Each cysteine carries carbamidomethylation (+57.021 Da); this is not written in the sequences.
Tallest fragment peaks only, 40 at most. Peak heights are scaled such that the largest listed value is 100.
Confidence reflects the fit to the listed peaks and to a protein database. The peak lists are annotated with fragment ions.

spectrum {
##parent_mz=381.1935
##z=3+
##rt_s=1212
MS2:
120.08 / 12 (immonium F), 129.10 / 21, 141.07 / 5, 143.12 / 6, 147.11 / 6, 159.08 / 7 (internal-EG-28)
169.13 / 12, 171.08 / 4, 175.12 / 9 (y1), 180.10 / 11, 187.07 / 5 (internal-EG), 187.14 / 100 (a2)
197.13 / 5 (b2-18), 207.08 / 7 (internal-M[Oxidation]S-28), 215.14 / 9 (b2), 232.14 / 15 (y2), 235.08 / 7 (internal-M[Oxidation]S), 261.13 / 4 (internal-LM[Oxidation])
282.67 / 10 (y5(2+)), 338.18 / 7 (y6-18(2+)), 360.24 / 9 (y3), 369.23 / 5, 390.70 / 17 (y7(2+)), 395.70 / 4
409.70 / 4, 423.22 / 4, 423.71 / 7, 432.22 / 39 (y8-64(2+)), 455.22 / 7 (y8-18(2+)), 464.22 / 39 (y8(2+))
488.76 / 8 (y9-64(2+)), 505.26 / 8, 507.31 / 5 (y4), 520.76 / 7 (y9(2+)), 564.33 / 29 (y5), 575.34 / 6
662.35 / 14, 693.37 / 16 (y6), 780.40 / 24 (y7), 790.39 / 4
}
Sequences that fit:
1. TLM[Oxidation]SEGFKGR (firm)
Elemental formula: C48H80N14O16S; Theoretical neutral mass: 1140.5597 Da; Precursor mass error: -0.9 ppm; Matched intensity: 77%; Bonds covered: 9 of 9; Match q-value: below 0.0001; Protein: Prothrombin (f2, A0A8C4GZK5); Position in protein: 485-494; Organism: Dicentrarchus labrax; Neutral mass: 1140.559 Da; Order taken from the database: none

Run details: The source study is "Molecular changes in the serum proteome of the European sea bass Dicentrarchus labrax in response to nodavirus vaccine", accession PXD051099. Sample organism: Dicentrarchus labrax. Conditions of this sample: material: blood serum. Proteolysis: trypsin. Data were collected on Orbitrap Exploris 480.